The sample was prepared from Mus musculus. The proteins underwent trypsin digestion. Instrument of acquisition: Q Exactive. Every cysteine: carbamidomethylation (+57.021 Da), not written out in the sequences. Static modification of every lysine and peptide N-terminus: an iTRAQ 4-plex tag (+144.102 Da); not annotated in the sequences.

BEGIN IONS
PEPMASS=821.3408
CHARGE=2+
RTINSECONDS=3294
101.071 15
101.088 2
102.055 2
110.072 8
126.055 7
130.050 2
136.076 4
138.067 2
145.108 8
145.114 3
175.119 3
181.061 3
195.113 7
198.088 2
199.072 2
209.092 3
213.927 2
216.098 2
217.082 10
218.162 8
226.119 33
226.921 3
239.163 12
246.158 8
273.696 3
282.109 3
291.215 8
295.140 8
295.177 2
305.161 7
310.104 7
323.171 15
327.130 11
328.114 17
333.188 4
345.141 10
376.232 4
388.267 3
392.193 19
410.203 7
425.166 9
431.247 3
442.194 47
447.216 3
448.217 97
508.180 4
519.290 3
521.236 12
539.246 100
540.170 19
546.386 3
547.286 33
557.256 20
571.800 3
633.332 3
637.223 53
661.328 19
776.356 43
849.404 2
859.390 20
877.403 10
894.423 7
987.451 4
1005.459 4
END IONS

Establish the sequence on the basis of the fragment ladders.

Precursor at m/z 821.3408 and 2+, hence neutral mass 1640.667 Da.

The b-ion series, read from the N-terminus, with a start of 1.007 (one proton):
b1 246.158: +245.151 = T with the terminal +144.10
b2 333.188: +87.030 = S
b3 448.217: +115.029 = D
b4 547.286: +99.069 = V
b5 661.328: +114.042 = N
b6 776.356: +115.028 = D
b7 877.403: +101.047 = T
b8 1005.459: +128.056 = Q
What is left from the last b ion to MH+ less water: 618.20 = an unresolved gap

Together the steps give TSDVNDTQ[gap 618.20], with each open stretch written as its mass.

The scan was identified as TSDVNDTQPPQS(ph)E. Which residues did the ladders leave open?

PPQS(ph)E weighs 618.205, for the gap of 618.20.
Peptide mass: 1640.669 Da (calculated).

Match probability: 0.99
Identified fragments: 101.071 = imm. Q, 102.055 = imm. E, 130.050 = y1-H2O, 145.108 = tag ion, 195.113 = PP internal, 217.082 = y2-H3PO4, 218.162 = a1, 226.119 = QP internal, 246.158 = b1, 323.171 = QPP internal, 333.188 = b2, 345.141 = y3-H3PO4, 442.194 = y4-H3PO4, 448.217 = b3, 519.290 = a4, 539.246 = y5-H3PO4, 540.170 = y4, 547.286 = b4, 633.332 = a5, 637.223 = y5, 661.328 = b5, 776.356 = b6, 849.404 = a7, 859.390 = b7-H2O, 877.403 = b7, 987.451 = b8-H2O, 1005.459 = b8